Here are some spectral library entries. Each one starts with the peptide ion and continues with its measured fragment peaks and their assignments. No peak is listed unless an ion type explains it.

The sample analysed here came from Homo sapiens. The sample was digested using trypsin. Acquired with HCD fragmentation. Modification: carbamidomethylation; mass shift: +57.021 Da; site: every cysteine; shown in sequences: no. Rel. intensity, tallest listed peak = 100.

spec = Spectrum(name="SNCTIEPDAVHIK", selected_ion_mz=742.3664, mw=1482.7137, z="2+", ions=[
    (779.440, 100, "y7"),
    (908.482, 52, "y8"),
    (133.043, 38, "imm(C(cam))"),
    (202.082, 38, "b2"),
    (397.255, 34, "y3"),
    (1021.566, 33, "y9"),
    (362.112, 27, "b3"),
    (1122.613, 27, "y10"),
    (129.102, 21, "y1-H2O"),
    (890.472, 20, "y8-H2O"),
    (445.149, 20, "b4-H2O"),
    (567.361, 16, "y5"),
    (633.335, 15, "internal-PDAVHI"),
    (463.160, 14, "b4"),
    (558.233, 13, "b5-H2O"),
    (147.113, 13, "y1"),
    (262.085, 13, "internal-CT"),
    (520.251, 12, "internal-PDAVH"),
    (251.150, 11, "internal-HI"),
    (244.075, 9, "internal-CT-H2O"),
    (110.071, 9, "imm(H)"),
    (260.196, 9, "y2"),
    (234.090, 7, "internal-CT-CO"),
    (185.055, 7, "b2-NH3")
])
Est. probability: 99%

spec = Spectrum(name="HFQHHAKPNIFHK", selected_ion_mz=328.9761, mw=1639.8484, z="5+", ions=[
    (110.071, 100, "imm(H)"),
    (285.134, 32, "b2"),
    (120.081, 31, "imm(F)"),
    (129.102, 26, "y1-H2O"),
    (395.178, 21, "b3-H2O"),
    (550.251, 13, "b4"),
    (257.139, 11, "a2"),
    (344.159, 9, "b5^2"),
    (130.086, 9, "y1-NH3"),
    (284.172, 9, "y2"),
    (431.240, 9, "y3"),
    (266.161, 8, "y2-H2O"),
    (379.676, 8, "b6^2"),
    (413.189, 7, "b3"),
    (147.113, 6, "y1"),
    (252.478, 6, "y6^3"),
    (522.254, 6, "a4"),
    (378.212, 5, "y6^2")
])
Est. probability: 99%

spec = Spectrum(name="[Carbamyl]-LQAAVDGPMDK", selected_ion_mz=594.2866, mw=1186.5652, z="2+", ions=[
    (86.097, 100, "imm(L/I)"),
    (129.102, 56, "a1"),
    (547.255, 55, "y5"),
    (285.155, 48, "b2"),
    (903.427, 48, "y9"),
    (832.389, 41, "y8"),
    (356.193, 37, "b3"),
    (662.282, 34, "y6"),
    (101.071, 32, "imm(Q)"),
    (84.045, 31, "imm(Q-NH3)"),
    (157.098, 29, "b1"),
    (761.352, 23, "y7"),
    (84.081, 22, "imm(K-NH3)"),
    (130.086, 12, "y1-NH3"),
    (147.113, 10, "y1"),
    (507.240, 9, "y10-H2O^2"),
    (242.150, 9, "internal-AAV"),
    (490.233, 9, "y4"),
    (268.129, 8, "b2-NH3"),
    (262.140, 7, "y2")
])
Est. probability: 90%

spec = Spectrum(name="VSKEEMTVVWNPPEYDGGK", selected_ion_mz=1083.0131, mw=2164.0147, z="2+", ions=[
    (862.392, 100, "y8"),
    (981.447, 27, "b17^2"),
    (976.433, 23, "y9"),
    (1162.513, 23, "y10"),
    (129.102, 20, "y1-H2O"),
    (904.443, 17, "b8"),
    (1261.588, 17, "y11"),
    (261.155, 17, "y3"),
    (1303.630, 13, "b11"),
    (1003.511, 13, "b9"),
    (573.286, 8, "b5"),
    (765.337, 8, "y7"),
    (444.244, 8, "b4"),
    (704.329, 8, "b6"),
    (886.432, 7, "b8-H2O"),
    (539.245, 7, "y5"),
    (376.182, 7, "y4"),
    (985.503, 6, "b9-H2O"),
    (844.381, 6, "y8-H2O"),
    (1461.692, 6, "y13"),
    (805.370, 6, "b7")
])
Est. probability: 99%

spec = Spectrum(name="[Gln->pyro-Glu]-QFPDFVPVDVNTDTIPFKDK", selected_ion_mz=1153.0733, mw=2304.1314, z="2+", ions=[
    (1588.823, 100, "y14"),
    (618.256, 71, "b5"),
    (471.188, 46, "b4"),
    (590.262, 42, "a5"),
    (794.916, 42, "y14^2"),
    (634.356, 38, "y5"),
    (717.326, 26, "b6"),
    (213.087, 16, "internal-PD"),
    (360.155, 15, "internal-FPD"),
    (459.224, 12, "internal-PDFV"),
    (120.081, 11, "imm(F)"),
    (848.487, 9, "y7"),
    (689.330, 9, "a6"),
    (1178.606, 4, "y10"),
    (1277.673, 4, "y11"),
    (1392.695, 4, "y12"),
    (844.450, 4, "y15^2"),
    (373.225, 3, "internal-PFK"),
    (262.140, 3, "y2"),
    (147.113, 3, "y1"),
    (1144.569, 3, "p-NH3^2"),
    (747.442, 3, "y6"),
    (129.103, 3, "y1-H2O"),
    (1571.796, 2, "y14-NH3"),
    (411.223, 2, "internal-VPVD")
])
Est. probability: 99%